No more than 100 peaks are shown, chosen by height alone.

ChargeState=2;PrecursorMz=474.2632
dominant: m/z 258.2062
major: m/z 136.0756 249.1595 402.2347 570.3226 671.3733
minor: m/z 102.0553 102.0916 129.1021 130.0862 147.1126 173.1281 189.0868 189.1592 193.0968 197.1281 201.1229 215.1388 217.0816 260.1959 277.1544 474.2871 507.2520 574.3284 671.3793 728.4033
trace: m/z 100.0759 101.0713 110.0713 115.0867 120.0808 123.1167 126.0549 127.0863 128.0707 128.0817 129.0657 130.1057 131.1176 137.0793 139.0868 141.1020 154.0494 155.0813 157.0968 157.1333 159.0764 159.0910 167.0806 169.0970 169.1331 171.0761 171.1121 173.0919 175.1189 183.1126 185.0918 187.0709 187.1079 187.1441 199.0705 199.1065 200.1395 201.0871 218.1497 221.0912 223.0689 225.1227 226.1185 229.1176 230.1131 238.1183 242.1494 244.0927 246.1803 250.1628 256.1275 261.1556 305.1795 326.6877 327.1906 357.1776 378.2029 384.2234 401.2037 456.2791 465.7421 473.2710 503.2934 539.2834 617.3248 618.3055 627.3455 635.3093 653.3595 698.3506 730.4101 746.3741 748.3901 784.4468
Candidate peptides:
  YITPAPSAK | confident, 99%
PTMs: none; Theoretical neutral mass: 946.5124 Da; Mass error: -0.6 ppm; Intensity explained: 38%; Backbone bonds with an ion: 6 of 8; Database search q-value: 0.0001; Source protein: Dihydropyrimidinase-related protein 1 (crmp1, A0A8M2B701); Location: 614-622; Taxon: Danio rerio; Precursor neutral mass: 946.512 Da; Order taken from the database: Y1-I2, P4-A5
Fragment matches: 136.0756 (imm. Y), 249.1595 (a2), 671.3733 (y7), 402.2347 (y4), 570.3226 (y6), 129.1021 (y1-H2O), 147.1126 (y1), 277.1544 (b2), 201.1229 (y2-NH3), 130.0862 (y1-NH3), 250.1628 (a2 M+1), 218.1497 (y2), 384.2234 (y4-H2O), 137.0793 (imm. Y M+1), 256.1275 (int(APS)), 653.3595 (y7-H2O), 378.2029 (b3), 238.1183 (int(APS-H2O)), 200.1395 (y2-H2O), 130.1057 (y1-H2O M+1), 305.1795 (y3)

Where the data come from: Sample: Danio rerio. Sample details: material: larval heads. The proteins underwent trypsin digestion. Mass spectrometer used: Q Exactive. Where isotope peaks gave a fragment's charge, it was converted to its singly charged m/z.